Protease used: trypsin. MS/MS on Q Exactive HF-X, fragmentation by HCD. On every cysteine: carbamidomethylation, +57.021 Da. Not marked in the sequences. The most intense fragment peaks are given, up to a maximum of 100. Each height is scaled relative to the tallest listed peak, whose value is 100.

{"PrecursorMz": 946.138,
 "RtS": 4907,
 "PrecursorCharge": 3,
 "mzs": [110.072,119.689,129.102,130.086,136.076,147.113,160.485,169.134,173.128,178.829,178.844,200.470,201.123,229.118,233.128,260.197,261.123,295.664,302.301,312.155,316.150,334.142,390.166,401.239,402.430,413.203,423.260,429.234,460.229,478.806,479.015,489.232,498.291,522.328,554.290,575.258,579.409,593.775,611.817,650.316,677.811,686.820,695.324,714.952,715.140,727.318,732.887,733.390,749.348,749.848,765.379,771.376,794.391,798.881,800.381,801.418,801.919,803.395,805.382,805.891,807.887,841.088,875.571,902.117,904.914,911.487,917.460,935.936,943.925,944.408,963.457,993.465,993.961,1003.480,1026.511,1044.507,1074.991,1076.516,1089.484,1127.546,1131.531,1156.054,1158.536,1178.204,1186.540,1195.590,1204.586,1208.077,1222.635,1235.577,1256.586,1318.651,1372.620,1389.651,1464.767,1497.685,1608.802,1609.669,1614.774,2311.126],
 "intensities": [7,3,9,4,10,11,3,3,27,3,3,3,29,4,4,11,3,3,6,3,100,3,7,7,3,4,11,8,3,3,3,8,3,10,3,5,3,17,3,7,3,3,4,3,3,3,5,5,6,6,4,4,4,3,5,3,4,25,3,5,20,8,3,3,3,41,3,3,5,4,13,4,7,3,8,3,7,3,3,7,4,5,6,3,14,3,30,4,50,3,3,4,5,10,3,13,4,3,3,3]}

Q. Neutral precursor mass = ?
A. Using (m/z − 1.00728) × 3, the mass is 2835.392 Da.

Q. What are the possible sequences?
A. SLDLPGPHADMTHK(gg)PVDPYEVYLK, probability 99%

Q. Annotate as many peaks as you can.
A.
Imm-H 110.072
y1-H2O 129.102
y1-NH3 130.086
Imm-Y 136.076
y1 147.113
a2 173.128
b2 201.123
int LD 229.118
int PY-CO 233.128
y2 260.197
int PY 261.123
int PVD 312.155
b3 316.150
int PYE 390.166
a4 401.239
y3 423.260
b4 429.234
int PGPHA 460.229
int PYEV 489.232
y4 522.328
y9-H2O^2 554.290
int PGPHAD 575.258
y10^2 611.817
b13-H2O^2 677.811
b13^2 686.820
y11^2 732.887
y11^2+i 733.390
int PYEVYL 765.379
b14-H2O^2 798.881
y12^2 801.418
y12^2+i 801.919
b14^2 807.887
y21^3 841.088
y7 911.487
y14^2 917.460
b17^2 963.457
b10 1003.480
y8 1026.511
y18^2 1127.546
y19^2 1156.054
y20-H2O^2 1195.590
y20^2 1204.586
y10 1222.635
b12 1235.577
y22^2 1318.651
b13 1372.620
y11 1464.767
b14 1614.774
y19 2311.126